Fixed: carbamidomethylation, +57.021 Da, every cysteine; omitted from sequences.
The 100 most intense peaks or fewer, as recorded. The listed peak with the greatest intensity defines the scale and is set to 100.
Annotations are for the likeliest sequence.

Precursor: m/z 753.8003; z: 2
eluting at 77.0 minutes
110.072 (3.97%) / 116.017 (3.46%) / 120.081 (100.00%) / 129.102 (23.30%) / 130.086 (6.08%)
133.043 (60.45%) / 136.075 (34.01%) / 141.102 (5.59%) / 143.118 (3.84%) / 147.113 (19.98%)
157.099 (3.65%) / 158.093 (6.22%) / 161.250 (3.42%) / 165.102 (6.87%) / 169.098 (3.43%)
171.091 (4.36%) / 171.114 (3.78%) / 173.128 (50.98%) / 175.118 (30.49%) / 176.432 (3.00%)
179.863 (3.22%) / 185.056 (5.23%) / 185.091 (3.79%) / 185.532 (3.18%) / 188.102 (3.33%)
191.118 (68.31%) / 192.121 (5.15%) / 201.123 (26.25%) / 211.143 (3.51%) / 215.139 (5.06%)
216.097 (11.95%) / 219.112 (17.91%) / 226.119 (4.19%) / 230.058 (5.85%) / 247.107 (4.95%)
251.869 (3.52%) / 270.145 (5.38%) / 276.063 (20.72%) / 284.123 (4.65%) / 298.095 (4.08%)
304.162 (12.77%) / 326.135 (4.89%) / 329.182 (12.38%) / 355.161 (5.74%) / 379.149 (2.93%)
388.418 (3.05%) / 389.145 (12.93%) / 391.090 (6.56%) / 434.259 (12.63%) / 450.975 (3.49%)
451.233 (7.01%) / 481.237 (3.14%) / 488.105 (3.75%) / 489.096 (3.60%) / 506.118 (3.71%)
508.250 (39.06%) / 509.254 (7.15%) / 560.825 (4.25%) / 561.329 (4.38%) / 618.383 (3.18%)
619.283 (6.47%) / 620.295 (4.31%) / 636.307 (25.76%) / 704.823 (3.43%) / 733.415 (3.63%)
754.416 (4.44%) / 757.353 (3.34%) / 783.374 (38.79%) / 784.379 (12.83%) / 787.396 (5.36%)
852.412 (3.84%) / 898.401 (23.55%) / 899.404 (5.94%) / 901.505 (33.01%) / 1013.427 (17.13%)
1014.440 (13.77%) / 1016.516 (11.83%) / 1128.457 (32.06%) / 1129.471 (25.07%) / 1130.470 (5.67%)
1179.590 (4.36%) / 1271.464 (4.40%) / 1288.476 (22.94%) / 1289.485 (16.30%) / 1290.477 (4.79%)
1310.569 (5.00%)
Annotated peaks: 175.118 is y1; 304.162 is y2; 451.233 is y3; 508.250 is y4; 636.307 is y5; 783.374 is y6; 898.401 is y7; 1013.427 is y8; 1128.457 is y9; 1288.476 is y10; 219.112 is b2; 158.093 is y1-NH3; 619.283 is y5-NH3; 1271.464 is y10-NH3; 191.118 is a2; 276.063 is CD internal; 391.090 is CDD internal; 506.118 is CDDD internal; 120.081 is F immonium; 133.043 is C(cam) immonium; 192.121 is a2 M+1; 509.254 is y4 M+1; 620.295 is y5-NH3 M+1; 784.379 is y6 M+1; 899.404 is y7 M+1; 1014.440 is y8 M+1; 1129.471 is y9 M+1; 1130.470 is y9 M+2; 1289.485 is y10 M+1; 1290.477 is y10 M+2
Candidate peptides:
1. AFCDDDFQGFER	confident
Modified residues: only the fixed ones; Mass error: -1.4 ppm; Intensity explained: 60%; Backbone bonds with an ion: 10 of 11; Neutral mass: 1505.586 Da; Residues whose order the peaks leave open: A1-F2

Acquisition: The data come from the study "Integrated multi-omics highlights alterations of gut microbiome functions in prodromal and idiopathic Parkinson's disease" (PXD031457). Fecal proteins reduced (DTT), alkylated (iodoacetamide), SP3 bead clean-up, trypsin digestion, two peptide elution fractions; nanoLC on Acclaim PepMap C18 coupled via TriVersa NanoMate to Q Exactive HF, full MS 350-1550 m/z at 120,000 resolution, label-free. The digesting enzyme was trypsin. The instrument in this experiment was Q Exactive HF.